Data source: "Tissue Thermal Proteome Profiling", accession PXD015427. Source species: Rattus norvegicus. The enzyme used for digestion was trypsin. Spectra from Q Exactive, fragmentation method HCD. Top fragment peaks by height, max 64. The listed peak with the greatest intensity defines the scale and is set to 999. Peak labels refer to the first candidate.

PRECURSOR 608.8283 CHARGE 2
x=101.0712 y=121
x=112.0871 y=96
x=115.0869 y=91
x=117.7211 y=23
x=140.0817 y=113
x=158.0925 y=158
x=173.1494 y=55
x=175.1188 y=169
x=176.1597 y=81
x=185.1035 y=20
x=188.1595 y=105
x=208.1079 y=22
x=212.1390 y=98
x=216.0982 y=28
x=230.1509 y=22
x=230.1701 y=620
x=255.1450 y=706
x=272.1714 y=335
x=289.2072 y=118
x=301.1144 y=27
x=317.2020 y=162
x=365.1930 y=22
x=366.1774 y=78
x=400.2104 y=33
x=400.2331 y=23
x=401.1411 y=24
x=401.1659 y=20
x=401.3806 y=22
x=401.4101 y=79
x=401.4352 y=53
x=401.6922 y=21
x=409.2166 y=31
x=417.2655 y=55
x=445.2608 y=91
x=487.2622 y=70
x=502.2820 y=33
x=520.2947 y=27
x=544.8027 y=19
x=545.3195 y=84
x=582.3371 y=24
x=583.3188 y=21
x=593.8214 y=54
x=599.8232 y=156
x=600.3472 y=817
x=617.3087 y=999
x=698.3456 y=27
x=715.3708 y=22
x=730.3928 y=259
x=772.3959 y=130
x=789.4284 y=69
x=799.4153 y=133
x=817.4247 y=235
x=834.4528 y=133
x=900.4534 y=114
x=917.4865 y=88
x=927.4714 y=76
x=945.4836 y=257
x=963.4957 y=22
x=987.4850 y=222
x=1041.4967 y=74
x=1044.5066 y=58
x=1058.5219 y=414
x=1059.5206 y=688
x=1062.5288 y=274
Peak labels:
175.12  y(1) +R
272.17  y(2) +P
400.23  y(3) +Q
487.26  y(4) +S
600.35  y(5) +L
715.37  y(6) +D
772.40  y(7) +G
900.45  y(8) +Q
317.20  b(1) +(tmt)-S
445.26  b(2) +Q
502.28  b(3) +G
617.31  b(4) +D
730.39  b(5) +L
817.42  b(6) +S
945.48  b(7) +Q
158.09  y(1)-NH3
255.15  y(2)-NH3
582.34  y(5)-H2O
583.32  y(5)-NH3
698.35  y(6)-NH3
799.42  b(6)-H2O
927.47  b(7)-H2O
289.21  a(1)
417.27  a(2)
789.43  a(6)
917.49  a(7)
599.82  precursor-H2O^2+
216.10  int. SQ
301.11  int. QGD
101.07  imm. Q
112.09  imm. R-NH3
230.17  cleaved tag
Putative IDs:
* (tmt)-SQGDLSQPR (99%)
PTMs: a TMT 6/10/11-plex tag on the N-terminus
Formula: C47[13C]4H86N15[15N]O18
Calculated monoisotopic mass: 1215.6411 Da
Bonds covered: 8 of 8
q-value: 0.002
Measured neutral mass: 1215.642 Da
Order not fixed by the main ion series: none